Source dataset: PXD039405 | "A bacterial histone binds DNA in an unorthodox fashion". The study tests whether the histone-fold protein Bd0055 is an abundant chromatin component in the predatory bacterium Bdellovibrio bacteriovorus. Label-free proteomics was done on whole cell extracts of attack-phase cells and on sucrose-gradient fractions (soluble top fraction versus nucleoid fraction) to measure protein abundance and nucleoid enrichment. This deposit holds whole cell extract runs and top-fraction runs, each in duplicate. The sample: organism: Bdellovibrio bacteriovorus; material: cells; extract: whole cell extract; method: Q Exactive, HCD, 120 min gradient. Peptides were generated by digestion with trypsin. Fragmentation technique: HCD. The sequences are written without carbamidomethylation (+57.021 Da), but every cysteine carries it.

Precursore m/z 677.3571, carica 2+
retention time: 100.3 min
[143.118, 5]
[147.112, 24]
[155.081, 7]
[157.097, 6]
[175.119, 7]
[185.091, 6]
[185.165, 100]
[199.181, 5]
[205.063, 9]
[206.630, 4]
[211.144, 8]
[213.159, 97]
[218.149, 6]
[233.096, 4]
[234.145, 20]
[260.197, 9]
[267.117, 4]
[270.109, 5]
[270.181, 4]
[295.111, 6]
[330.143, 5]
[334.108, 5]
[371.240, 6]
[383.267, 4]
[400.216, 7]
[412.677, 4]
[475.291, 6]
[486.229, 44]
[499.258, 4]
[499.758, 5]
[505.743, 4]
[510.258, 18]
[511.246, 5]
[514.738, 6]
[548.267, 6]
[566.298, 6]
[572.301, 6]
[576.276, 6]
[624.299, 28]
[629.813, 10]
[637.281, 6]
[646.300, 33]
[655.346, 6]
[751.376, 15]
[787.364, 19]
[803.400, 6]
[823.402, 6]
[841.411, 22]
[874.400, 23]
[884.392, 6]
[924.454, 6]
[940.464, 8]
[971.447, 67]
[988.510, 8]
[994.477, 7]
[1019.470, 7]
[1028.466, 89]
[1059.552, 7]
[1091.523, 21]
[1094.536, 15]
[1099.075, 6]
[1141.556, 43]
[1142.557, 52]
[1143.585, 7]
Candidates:
1. VLLGPSYNFESK - 99%
Modified residues: none; Molecular formula: C63H96N14O19; Calculated monoisotopic mass: 1352.6976 Da; Precursor mass error: +1.5 ppm; Share of listed intensity explained: 65%; Bonds covered: 9 of 11; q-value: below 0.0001; Observed mass: 1352.700 Da
Assigned peaks: 185.165 (a2) | 213.159 (b2) | 1028.466 (y9) | 971.447 (y8) | 1142.557 (y10 13C) | 486.229 (y8 2+) | 1141.556 (y10) | 624.299 (y5) | 147.112 (y1) | 874.400 (y7) | 234.145 (y2) | 787.364 (y6) | 510.258 (y4) | 155.081 (int(GP)) | 514.738 (y9 2+) | 185.091 (int(PS)) | 157.097 (int(PS-CO)) | 383.267 (b4)